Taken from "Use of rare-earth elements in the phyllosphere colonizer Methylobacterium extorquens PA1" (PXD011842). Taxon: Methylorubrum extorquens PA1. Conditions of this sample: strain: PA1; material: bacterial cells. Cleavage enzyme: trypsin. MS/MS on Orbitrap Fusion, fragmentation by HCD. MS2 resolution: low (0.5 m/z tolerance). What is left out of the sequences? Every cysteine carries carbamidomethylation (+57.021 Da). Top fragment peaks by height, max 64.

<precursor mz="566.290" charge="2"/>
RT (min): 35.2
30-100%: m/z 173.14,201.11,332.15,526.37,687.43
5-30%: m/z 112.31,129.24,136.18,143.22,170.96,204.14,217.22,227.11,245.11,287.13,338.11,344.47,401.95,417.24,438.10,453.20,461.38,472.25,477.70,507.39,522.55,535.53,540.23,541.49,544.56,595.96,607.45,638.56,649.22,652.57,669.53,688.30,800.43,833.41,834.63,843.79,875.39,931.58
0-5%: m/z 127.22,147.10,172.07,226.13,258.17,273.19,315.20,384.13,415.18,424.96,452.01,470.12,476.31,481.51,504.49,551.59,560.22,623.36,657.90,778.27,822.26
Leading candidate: TVMIPEENAK
P(correct): 99%
Other contenders: -
Modified residues: none
Calculated mass: 1130.5642 Da
Intensity explained: 47%
Peak identities: y6+ (687.43), a2+ (173.14), b2+ (201.11), y3+ or b3+ (332.15), y8+ (931.58), y6++ (344.47), y7+ or b7+ (800.43), y6+ iso1 (688.30), a4+ (417.24), y4+ (461.38), y1+ (147.10)